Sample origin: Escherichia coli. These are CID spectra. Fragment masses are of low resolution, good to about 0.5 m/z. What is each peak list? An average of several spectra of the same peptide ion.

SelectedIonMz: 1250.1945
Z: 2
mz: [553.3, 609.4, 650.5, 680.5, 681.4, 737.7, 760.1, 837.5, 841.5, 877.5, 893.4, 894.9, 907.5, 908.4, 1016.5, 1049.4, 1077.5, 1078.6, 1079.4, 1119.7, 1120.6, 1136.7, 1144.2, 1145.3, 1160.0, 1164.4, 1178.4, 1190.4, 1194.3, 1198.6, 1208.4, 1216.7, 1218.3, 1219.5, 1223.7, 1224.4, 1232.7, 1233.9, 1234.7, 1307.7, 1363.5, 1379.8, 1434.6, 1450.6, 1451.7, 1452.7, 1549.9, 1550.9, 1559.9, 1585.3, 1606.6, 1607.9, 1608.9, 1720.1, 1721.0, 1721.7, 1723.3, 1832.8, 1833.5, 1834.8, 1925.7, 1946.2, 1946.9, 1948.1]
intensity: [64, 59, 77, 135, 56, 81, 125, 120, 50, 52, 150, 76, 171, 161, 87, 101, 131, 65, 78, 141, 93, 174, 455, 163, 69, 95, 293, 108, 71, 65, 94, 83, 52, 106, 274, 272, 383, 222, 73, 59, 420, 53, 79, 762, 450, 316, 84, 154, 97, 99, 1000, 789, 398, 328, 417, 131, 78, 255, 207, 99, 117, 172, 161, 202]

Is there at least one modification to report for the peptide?
No, there is none to report.

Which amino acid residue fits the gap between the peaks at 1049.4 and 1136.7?
It works out to 87.3, which fits serine (S) (residue mass 87.0).

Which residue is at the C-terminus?
That is arginine (R).

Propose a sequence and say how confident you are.
NVKPDILIGVSGQTGLFTEEIIR
Chance of being right: 99%

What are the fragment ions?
{"y7": 907.5, "y9": 1077.5, "y10": 1178.4, "y12": 1363.5, "y13": 1450.6, "y14": 1549.9, "y15": 1606.6, "y16": 1720.1, "y17": 1832.8, "y18": 1946.2, "y20++": 1079.4, "b8": 893.4, "b10": 1049.4, "b11": 1136.7, "b6-NH3": 650.5, "b11-NH3": 1119.7, "y9 13C": 1078.6, "b11-NH3 13C": 1120.6, "y13 13C": 1451.7, "y16 13C": 1721.0}

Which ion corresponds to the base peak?
The m/z 1606.6 peak is y15, meaning the last 15 residues (GVSGQTGLFTEEIIR), charge 1+.

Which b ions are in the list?
b8, b10 and b11.